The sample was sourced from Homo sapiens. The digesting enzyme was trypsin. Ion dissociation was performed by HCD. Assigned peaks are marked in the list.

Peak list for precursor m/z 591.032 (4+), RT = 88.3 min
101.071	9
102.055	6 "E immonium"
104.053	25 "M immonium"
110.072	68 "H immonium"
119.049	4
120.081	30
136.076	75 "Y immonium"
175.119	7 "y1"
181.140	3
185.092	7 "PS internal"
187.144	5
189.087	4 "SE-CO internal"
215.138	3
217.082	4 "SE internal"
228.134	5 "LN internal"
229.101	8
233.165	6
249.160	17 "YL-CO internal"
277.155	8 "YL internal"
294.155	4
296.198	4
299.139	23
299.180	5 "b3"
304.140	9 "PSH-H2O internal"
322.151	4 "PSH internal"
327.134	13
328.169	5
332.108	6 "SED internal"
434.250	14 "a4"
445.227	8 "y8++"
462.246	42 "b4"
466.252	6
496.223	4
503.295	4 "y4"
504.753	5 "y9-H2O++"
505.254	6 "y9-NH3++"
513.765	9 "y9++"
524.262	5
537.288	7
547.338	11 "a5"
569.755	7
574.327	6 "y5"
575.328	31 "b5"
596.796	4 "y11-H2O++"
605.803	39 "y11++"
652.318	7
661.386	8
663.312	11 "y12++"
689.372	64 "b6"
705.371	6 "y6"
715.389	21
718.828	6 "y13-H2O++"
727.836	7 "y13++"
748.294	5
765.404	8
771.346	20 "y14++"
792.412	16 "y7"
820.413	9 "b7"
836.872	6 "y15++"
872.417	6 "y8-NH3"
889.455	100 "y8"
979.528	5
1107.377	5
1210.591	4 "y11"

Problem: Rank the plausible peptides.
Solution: RAAYLNMSEDPSHPSMALNTR
Posterior probability: 99%
Other candidates: n/a

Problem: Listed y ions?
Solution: y1, y4, y5, y6, y7, y8, y9, y11, y12, y13, y14 and y15.

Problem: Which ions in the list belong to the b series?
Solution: b3, b4, b5, b6 and b7.

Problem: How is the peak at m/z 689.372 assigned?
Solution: The signal at m/z 689.372 corresponds to b6, namely the first 6 residues (RAAYLN), charge 1+.